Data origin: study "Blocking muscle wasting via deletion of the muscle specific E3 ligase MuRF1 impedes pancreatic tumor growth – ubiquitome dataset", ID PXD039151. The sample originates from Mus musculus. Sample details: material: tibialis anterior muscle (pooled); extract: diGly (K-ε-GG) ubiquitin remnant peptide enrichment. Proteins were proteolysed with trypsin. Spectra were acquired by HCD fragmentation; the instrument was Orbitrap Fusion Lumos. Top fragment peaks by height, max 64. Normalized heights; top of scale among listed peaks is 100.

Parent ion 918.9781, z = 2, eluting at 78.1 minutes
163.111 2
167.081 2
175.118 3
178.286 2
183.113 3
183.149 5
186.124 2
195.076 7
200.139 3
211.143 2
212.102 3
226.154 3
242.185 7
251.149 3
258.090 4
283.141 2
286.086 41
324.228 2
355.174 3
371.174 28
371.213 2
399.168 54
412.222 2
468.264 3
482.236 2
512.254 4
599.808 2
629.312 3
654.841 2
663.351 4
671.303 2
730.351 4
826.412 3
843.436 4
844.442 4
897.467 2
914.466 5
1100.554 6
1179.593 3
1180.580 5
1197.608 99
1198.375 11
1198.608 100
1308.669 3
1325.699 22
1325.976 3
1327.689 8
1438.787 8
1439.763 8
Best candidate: [Formyl]-C[Carbamidomethyl]PLLKPWALTFSYGR
P(correct): 0.85
Molecular formula: C87H129N21O21S
Calculated monoisotopic mass: 1835.9393 Da
Explained intensity: 86%
Bond coverage: 10 of 14
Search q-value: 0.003
Neutral mass: 1835.942 Da
Residues the ladder does not order: C1-P2, T10-F11, S12-G14
Interpreted peaks:
175.118 → y1
183.149 → int PL-28
211.143 → int PL
226.154 → int KP
242.185 → int LK
258.090 → a2
286.086 → b2
324.228 → int PLL
355.174 → int PWA
371.174 → a3
399.168 → b3
468.264 → int PWAL
482.236 → y4
512.254 → b4
654.841 → y11-17^2
663.351 → y11^2
730.351 → y6
826.412 → y7-17
843.436 → y7
844.442 → y7 iso1
914.466 → y8
1100.554 → y9
1179.593 → y10-18
1180.580 → y10-17
1197.608 → y10
1198.608 → y10 iso1
1308.669 → y11-17
1325.699 → y11
1438.787 → y12